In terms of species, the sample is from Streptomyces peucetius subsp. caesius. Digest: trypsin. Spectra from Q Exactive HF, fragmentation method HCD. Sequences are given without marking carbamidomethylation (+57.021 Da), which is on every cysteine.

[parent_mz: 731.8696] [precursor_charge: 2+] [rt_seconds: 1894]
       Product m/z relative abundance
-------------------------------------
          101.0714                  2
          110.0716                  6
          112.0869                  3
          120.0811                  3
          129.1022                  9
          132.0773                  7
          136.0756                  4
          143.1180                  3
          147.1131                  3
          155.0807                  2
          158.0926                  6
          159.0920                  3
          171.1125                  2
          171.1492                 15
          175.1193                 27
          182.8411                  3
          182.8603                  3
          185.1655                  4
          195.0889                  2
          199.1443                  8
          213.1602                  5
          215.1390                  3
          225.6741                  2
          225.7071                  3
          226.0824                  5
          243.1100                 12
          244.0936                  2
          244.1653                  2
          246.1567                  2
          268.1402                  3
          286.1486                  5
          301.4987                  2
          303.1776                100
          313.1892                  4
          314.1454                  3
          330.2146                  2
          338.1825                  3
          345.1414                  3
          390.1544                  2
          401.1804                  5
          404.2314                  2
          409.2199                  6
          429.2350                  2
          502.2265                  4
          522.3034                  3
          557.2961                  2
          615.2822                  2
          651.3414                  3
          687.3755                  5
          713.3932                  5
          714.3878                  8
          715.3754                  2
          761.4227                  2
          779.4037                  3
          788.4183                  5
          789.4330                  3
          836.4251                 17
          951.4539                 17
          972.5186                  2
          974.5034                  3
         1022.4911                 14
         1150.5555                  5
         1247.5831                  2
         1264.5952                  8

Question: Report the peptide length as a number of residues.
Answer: The peptide is 13 residues long.

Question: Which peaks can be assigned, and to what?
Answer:
- y2 +RY, 338.1825
- y3 +A, 409.2199
- y4 +L, 522.3034
- y5 +E, 651.3414
- y6 +Q, 779.4037
- y7 +G, 836.4251
- y8 +D, 951.4539
- y9 +A, 1022.4911
- y10 +Q, 1150.5555
- y11 +N, 1264.5952
- b2 +VV, 199.1443
- b3 +N, 313.1892
- a2, 171.1492
- int ADG, 244.0936
- int NQA, 314.1454
- imm(Q), 101.0714
- imm(R-NH3), 112.0869
- imm(Y), 136.0756

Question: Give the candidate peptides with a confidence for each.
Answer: VVNQADGQELARY
Estimated confidence: firm